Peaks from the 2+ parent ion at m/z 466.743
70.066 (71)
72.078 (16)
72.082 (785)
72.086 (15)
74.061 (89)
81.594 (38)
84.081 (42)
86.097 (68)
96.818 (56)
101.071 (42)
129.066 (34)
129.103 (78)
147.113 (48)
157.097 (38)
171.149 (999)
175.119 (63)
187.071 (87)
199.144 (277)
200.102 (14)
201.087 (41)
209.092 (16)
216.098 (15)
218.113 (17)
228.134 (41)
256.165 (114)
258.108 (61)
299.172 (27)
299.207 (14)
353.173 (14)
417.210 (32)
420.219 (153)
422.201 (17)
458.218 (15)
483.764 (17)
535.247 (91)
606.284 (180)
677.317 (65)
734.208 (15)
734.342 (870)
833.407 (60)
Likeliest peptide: VVGAADSASR [0.99]
Mods: none | Chemical formula: C37H65N13O15 | Monoisotopic mass: 931.4723 Da | Intensity explained: 87% | Neutral mass: 931.471 Da | Cleavage: one end was not made by the enzyme | Residues the ladder does not order: S7-S9
Peaks accounted for: 171.149 a2, 734.342 y8, 72.082 imm(V), 199.144 b2, 606.284 y6, 420.219 y4, 256.165 b3, 535.247 y5, 187.071 int AD, 129.103 int VG-CO, 677.317 y7, 175.119 y1, 258.108 int AAD, 833.407 y9, 101.071 int GA-CO, 228.134 int VGA, 157.097 int VG, 129.066 int GA, 417.210 y9++, 299.172 int VGAA, 200.102 int GAA

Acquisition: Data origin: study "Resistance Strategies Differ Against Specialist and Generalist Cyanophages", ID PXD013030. Sample details: organism: Synechococcus; treatment: cyanophage infection. For digestion, trypsin was used. Instrument = Q Exactive; fragmentation = HCD.